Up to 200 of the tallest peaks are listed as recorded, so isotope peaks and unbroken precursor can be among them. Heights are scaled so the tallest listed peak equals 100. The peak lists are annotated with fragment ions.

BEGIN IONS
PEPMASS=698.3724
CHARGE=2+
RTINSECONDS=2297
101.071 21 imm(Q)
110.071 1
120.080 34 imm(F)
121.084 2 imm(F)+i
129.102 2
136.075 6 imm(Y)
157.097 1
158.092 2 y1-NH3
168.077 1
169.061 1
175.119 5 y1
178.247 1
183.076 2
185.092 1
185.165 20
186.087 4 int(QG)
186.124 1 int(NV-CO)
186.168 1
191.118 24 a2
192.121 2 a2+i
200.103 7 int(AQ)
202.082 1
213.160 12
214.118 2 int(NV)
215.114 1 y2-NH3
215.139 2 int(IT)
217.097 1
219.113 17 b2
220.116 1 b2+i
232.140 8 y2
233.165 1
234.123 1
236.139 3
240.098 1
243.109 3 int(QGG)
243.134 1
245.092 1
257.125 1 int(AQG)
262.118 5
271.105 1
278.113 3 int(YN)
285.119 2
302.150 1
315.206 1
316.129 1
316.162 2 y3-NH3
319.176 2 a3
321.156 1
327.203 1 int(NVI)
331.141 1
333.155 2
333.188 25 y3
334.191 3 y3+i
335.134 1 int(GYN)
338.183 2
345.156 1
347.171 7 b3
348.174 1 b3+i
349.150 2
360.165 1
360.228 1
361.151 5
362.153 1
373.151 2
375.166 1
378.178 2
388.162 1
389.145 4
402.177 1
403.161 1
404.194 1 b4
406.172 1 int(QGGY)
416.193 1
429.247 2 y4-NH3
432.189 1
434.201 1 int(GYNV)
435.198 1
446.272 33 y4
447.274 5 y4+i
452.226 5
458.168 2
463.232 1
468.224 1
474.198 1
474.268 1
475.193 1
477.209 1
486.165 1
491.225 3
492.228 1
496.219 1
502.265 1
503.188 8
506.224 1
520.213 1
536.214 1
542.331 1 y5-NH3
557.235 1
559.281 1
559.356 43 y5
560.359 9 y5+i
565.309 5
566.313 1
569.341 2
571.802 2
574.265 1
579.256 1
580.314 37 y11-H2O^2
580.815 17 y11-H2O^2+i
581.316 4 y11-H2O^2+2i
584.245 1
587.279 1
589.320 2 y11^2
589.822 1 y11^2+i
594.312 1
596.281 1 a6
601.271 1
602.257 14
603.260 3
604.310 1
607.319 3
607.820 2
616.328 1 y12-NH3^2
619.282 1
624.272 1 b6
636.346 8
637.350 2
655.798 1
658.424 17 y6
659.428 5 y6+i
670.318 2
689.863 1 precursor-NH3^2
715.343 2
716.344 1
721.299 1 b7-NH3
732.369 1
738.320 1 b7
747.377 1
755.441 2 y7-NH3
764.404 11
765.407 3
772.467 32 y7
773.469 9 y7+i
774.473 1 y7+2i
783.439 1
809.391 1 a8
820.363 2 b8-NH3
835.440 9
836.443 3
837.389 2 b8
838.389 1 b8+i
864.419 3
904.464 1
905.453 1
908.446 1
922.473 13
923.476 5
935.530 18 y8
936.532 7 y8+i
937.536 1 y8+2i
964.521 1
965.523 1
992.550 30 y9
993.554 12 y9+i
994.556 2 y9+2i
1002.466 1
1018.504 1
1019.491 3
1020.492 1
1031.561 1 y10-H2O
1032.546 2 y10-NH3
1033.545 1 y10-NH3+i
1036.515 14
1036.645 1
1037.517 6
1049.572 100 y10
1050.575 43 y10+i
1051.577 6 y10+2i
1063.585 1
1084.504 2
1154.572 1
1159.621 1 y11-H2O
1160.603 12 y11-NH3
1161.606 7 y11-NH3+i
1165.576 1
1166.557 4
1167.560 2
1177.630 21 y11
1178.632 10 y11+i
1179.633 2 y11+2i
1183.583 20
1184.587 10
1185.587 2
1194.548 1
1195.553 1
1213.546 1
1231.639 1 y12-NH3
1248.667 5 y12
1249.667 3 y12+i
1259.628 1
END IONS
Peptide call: FAQGGYNVIITGR (confident)
Modified residues: none
Chemical formula: C63H98N18O18
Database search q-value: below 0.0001
Measured neutral mass: 1394.730 Da
Probably mixed in: VIFNSAQALNYR, 2+, precursor 698.37. Ions: b2 213.16, y2 338.18, b3 360.23, y3 452.23, b4 474.27, y4 565.31, y5 636.35, y6 764.40, y7 835.44, y8 922.47, y9 1036.52, y10 1183.58

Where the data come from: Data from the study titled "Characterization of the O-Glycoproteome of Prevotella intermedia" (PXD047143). The sample was prepared from Prevotella intermedia ATCC 25611 = DSM 20706. The sample: strain: ATCC 25611. The proteins underwent trypsin digestion. MS instrument: Orbitrap Fusion Lumos.